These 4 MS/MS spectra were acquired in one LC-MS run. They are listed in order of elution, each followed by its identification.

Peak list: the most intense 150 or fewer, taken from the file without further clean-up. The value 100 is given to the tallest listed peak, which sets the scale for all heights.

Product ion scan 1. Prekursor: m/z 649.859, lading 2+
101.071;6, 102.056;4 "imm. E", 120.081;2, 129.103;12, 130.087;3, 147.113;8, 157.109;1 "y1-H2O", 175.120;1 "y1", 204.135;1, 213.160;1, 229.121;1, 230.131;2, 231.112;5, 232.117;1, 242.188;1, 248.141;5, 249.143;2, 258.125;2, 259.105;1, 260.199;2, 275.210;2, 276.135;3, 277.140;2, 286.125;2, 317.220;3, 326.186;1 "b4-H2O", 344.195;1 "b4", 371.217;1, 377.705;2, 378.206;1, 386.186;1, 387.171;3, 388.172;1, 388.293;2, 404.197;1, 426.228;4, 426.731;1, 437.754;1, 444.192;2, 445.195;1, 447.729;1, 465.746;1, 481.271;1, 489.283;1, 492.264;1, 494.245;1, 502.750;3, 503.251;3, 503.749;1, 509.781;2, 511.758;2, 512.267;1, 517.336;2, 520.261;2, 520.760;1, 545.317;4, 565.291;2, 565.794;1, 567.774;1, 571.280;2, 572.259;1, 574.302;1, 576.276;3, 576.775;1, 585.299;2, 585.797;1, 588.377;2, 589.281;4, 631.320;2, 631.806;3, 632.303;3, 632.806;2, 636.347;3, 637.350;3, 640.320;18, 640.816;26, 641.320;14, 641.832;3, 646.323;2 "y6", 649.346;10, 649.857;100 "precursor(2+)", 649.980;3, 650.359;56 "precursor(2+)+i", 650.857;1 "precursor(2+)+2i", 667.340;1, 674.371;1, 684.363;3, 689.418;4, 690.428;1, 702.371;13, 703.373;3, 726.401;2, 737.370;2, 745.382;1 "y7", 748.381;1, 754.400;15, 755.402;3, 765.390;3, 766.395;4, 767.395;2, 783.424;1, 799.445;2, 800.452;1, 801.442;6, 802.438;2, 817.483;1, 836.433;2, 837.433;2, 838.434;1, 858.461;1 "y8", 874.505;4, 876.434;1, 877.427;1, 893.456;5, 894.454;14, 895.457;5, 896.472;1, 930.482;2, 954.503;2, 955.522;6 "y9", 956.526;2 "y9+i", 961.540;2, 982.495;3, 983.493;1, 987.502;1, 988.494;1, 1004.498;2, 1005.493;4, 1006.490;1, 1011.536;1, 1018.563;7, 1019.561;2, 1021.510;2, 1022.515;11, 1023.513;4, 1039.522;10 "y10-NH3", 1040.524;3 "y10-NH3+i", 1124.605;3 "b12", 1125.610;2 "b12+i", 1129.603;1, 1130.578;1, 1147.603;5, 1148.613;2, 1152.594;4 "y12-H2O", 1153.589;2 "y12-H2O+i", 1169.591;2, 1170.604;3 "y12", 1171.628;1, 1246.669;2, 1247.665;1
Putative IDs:
1. KGGTPLVVAEGDR: 0.90
Neutral mass: 1297.703 Da
Looks chimeric with: QFQGAEFREGK [z=2] - 147.11: y1; 204.14: y2; 276.14: b2; 404.20: b3; 489.28: y4; 636.35: y5; 765.39: y6; 836.43: y7; 893.46: y8; 1021.51: y9

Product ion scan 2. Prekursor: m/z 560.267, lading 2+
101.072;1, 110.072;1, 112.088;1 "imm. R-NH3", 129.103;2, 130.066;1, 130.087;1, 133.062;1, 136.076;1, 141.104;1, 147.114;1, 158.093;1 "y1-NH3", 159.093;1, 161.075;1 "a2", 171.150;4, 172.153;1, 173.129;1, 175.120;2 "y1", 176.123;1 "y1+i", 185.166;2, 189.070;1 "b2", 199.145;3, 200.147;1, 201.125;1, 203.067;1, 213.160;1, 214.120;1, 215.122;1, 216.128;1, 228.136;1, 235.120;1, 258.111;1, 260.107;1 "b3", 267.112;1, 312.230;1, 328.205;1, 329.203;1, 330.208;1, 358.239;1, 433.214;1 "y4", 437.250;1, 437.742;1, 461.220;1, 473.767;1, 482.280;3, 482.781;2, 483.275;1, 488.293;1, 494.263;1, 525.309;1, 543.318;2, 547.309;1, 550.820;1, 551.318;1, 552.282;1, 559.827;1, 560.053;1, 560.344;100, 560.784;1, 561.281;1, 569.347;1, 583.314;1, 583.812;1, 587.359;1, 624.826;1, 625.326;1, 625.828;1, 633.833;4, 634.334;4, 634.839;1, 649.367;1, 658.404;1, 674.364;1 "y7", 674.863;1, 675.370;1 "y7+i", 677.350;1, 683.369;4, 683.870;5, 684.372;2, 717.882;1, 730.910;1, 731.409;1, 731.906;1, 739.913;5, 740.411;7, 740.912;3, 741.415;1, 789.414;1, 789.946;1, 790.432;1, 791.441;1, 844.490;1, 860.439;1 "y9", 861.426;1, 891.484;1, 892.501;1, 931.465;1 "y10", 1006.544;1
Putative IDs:
1. GMAADLGASNGR: 0.90
Neutral mass: 1118.519 Da
Looks chimeric with: INTLTDQVSK [z=2] - 147.11: y1; 228.14: b2; 543.32: b5; 677.35: y6; 790.43: y7; 891.48: y8

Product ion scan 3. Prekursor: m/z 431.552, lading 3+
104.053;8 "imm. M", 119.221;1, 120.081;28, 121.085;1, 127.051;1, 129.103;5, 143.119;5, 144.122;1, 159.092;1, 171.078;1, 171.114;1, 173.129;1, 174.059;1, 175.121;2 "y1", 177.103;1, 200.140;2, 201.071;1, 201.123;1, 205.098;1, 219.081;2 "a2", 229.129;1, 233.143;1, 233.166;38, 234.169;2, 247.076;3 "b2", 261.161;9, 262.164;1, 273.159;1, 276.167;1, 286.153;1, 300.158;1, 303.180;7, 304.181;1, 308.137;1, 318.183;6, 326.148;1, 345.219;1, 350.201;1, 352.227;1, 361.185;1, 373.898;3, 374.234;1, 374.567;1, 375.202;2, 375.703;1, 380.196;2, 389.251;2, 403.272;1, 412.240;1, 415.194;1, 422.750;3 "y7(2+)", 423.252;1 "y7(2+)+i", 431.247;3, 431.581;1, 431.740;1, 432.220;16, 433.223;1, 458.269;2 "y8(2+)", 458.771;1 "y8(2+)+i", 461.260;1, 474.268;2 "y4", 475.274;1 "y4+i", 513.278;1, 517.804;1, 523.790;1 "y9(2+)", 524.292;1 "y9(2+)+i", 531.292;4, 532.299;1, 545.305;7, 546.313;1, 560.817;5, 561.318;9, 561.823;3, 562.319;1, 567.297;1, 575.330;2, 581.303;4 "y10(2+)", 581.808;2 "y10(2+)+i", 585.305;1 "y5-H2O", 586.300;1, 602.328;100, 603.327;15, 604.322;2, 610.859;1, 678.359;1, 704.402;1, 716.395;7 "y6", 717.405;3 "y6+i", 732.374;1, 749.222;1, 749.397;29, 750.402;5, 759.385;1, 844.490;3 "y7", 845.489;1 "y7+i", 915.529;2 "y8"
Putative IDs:
1. MDMAKIEEAVR: 0.90
Neutral mass: 1291.634 Da

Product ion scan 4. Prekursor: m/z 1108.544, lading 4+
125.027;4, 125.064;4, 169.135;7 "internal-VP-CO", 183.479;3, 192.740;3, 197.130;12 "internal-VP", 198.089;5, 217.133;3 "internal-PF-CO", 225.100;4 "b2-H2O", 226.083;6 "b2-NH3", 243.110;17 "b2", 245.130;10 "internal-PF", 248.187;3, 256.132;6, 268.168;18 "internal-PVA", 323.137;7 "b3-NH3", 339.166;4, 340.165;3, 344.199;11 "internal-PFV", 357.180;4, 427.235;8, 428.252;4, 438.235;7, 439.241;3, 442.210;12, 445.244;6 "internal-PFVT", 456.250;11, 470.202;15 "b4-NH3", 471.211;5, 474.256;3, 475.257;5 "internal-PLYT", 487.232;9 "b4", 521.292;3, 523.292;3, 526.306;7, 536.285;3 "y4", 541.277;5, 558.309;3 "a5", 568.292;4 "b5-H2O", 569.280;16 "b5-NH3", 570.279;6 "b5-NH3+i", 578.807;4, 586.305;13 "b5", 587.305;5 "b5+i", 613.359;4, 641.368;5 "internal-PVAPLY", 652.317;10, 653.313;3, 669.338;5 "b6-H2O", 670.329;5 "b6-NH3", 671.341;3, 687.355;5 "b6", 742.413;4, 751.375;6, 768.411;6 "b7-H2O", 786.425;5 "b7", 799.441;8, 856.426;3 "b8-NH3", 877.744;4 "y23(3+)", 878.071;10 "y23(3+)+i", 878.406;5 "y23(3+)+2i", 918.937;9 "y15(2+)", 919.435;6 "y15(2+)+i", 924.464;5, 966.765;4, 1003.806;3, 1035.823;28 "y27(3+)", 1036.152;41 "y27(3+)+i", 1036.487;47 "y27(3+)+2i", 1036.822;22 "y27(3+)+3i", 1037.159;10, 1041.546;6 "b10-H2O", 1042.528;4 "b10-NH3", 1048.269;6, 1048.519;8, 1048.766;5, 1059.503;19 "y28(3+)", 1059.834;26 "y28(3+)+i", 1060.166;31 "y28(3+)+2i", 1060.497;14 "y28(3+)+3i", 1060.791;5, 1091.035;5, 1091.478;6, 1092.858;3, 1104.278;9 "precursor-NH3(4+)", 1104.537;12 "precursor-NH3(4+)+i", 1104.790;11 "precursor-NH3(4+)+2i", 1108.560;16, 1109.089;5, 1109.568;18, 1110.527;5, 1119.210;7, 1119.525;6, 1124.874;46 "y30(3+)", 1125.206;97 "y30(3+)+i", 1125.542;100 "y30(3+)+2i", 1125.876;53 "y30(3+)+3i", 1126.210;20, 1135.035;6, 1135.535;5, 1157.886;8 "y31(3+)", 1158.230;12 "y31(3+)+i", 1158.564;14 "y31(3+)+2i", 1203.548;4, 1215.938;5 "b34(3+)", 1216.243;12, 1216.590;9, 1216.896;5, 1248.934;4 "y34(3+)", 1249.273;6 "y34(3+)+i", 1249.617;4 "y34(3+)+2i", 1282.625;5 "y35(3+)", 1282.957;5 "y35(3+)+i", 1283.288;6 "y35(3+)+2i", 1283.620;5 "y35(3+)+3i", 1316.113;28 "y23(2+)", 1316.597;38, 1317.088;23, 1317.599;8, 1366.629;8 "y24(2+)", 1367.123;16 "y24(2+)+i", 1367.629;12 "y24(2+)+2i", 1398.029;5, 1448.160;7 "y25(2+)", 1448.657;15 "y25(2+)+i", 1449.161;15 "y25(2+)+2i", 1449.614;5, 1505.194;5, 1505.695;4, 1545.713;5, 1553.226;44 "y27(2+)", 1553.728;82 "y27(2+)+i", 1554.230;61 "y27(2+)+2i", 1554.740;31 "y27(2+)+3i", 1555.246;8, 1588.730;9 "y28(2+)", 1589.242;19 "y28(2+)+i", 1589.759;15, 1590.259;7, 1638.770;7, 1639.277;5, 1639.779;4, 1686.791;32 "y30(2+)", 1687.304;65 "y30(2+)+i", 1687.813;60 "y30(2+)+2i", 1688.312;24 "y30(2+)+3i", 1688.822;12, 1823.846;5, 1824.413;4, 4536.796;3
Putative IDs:
1. QNPFVTVSSVPVAPLYTPEHSAGTDYERDLGYPGSYPYTR: 0.90
Neutral mass: 4430.147 Da

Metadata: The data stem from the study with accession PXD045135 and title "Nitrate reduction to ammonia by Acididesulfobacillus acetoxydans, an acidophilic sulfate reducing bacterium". In terms of species, the sample is from Acididesulfobacillus acetoxydans. Experimental condition: strain: DSM 29876; material: cells; medium: anoxic basal medium with glycerol and yeast extract; time: mid-exponential phase; treatment: sulfate as electron acceptor (20 mM sulfate). Proteolysis: trypsin. Mass spectrometer: Orbitrap Exploris 480. Fragmentation method: HCD.